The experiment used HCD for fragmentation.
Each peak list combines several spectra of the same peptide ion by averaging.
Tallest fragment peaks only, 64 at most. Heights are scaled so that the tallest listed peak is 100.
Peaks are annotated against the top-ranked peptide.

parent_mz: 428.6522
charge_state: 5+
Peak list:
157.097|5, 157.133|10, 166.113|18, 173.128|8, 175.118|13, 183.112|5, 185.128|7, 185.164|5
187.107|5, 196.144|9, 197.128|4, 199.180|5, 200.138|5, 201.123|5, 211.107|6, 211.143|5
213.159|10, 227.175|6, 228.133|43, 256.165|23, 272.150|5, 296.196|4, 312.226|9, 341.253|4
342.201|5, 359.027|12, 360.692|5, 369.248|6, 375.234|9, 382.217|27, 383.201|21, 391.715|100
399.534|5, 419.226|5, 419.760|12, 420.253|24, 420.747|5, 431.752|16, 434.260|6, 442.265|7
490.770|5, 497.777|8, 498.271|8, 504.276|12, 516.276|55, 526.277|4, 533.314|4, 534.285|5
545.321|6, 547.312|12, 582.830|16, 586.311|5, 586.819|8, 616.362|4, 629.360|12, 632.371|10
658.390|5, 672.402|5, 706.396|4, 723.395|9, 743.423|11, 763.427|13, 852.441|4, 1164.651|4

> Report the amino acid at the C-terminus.
Lysine, written K.

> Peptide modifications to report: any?
Modifications to report: none.

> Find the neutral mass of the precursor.
2138.225 Da. Working: subtract the proton mass 1.00728 from the m/z, then multiply by 5.

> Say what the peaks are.
382.217 is y8²⁺, 582.830 is b11²⁺, 431.752 is y9²⁺, 763.427 is y8, 547.312 is b10²⁺, 157.133 is a2, 497.777 is b9²⁺, 498.271 is b9²⁺+i, 185.128 is b2, 442.265 is b4, 434.260 is y4, 296.196 is b3-NH3, 1164.651 is b11

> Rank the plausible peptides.
#1 ALKEPARPMVAIVGGSKVSTK - 99%

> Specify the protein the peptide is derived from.
Phosphoglycerate kinase (pgk, P0A799), residues 177 to 197.

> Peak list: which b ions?
b2, b4, b9, b10 and b11.

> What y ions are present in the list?
y4, y8 and y9.